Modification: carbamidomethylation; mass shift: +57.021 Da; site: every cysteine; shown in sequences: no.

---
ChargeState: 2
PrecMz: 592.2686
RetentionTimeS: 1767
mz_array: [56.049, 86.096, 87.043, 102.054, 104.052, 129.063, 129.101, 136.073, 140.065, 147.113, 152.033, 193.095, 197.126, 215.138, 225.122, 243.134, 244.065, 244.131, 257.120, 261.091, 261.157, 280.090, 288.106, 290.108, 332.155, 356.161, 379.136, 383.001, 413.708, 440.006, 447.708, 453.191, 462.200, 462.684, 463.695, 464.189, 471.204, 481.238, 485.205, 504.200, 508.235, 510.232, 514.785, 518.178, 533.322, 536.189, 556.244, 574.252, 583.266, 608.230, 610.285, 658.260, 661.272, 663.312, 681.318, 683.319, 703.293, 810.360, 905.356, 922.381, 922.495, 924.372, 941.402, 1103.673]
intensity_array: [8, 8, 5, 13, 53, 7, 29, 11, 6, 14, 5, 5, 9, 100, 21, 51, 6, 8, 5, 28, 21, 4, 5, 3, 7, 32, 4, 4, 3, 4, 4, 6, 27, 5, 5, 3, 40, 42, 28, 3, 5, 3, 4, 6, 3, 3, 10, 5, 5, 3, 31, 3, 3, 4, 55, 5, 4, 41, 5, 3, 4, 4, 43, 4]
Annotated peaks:
- y1 +K, 147.113
- y2 +N, 261.157
- y4 +GY, 481.238
- y5 +E, 610.285
- y6 +A, 681.318
- y7 +E, 810.360
- y8 +M, 941.402
- y8^2, 471.204
- b2 +EI, 243.134
- b5 +MEA, 574.252
- b6 +E, 703.293
- y1-H2O, 129.101
- y2-NH3, 244.131
- y6-H2O, 663.312
- y6-H2O^2, 332.155
- y8-NH3, 924.372
- y8-H2O^2, 462.200
- b2-H2O, 225.122
- b3-H2O, 356.161
- b4-H2O, 485.205
- b5-H2O, 556.244
- a1, 102.054
- a2, 215.138
- prec-H2O^2, 583.266
- internal-ME, 261.091
- immonium L/I, 86.096
- immonium M, 104.052
- immonium Y, 136.073
Call: EIMEAEGYNK [0.99]
PTMs: none | Calculated monoisotopic mass: 1182.5227 Da | Precursor error: -0.0 ppm | Explained intensity: 82% | Backbone bonds with an ion: 7 of 9 | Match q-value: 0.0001 | Protein: ABC transporter substrate-binding protein (dppA, I3R0P6) | Organism: Haloferax mediterranei | Neutral mass: 1182.523 Da

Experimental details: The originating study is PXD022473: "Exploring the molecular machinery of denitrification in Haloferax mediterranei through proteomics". The sample material stems from Haloferax mediterranei ATCC 33500. Sample details: strain: R-4 (ATCC 33500); material: membrane fraction (detergent micelles); genotype: wild type; treatment: anaerobic with 50 mM nitrate (denitrifying); time: 6 days anaerobic incubation; medium: 20% salt water with 0.5% yeast extract; extract: Triton X-100 solubilised membrane proteins; method: reversed-phase peptide LC, positive ESI QTOF, Auto MS/MS. For digestion, trypsin was used. Note that fragmentation was by CID.